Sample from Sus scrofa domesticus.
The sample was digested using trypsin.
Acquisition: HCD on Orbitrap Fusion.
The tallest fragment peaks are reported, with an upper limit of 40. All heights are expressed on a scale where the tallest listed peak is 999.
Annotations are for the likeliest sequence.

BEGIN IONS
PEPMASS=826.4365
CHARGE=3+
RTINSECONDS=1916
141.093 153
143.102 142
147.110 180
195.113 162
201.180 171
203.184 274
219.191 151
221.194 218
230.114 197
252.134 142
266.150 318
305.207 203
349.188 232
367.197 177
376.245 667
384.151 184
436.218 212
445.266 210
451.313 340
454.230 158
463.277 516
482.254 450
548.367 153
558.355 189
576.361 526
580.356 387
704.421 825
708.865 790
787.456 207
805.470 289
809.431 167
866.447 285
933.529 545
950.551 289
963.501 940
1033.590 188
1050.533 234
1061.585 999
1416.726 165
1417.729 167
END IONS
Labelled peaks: {"y1": 451.31, "y2": 580.36, "y5": 809.43, "y6": 866.45, "y7": 963.50, "y7 2+": 482.25, "y8": 1050.53, "y12": 1416.73, "y12 2+": 708.87, "b1": 376.25, "b2": 463.28, "b3": 576.36, "b4": 704.42, "b5": 805.47, "b6": 933.53, "b7": 1061.59, "b2-H2O": 445.27, "b3-H2O": 558.36, "b5-H2O": 787.46, "a3": 548.37, "a7": 1033.59, "internal-PP": 195.11, "internal-QT": 230.11, "internal-PPA": 266.15, "internal-PPAT": 367.20, "internal-PGGGD": 384.15, "internal-PPATS": 454.23, "y12 isotope": 1417.73}
First choice: (+304.21)-ASLQTQQPPATSPGGGDEK(+304.21) (firm)
Molecular formula: C91[13C]14H173N29[15N]2O37